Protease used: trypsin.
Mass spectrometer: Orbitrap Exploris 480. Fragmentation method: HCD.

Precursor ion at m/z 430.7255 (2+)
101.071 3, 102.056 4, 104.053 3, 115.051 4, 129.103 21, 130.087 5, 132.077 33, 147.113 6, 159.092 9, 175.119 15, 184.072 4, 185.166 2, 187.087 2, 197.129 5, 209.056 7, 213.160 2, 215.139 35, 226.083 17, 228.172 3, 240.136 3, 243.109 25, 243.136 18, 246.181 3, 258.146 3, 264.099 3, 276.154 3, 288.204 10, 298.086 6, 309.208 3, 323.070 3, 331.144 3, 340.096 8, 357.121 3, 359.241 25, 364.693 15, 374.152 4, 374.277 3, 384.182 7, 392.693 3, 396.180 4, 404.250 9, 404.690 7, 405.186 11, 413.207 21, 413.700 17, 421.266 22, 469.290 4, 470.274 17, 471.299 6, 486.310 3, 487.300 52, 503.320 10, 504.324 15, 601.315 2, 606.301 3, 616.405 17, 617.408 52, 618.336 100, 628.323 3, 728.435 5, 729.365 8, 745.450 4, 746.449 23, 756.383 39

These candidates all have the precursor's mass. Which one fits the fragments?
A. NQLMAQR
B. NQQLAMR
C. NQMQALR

Option C.

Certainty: very strong
Assigned peaks: Imm-Q at 101.071; Imm-M at 104.053; y1 at 175.119; b2-NH3 at 226.083; b2 at 243.109; y2 at 288.204; int MQA at 331.144; b3-NH3 at 357.121; y3 at 359.241; b3 at 374.152; y4-H2O at 469.290; y4-NH3 at 470.274; y4 at 487.300; y5-NH3 at 601.315; y5 at 618.336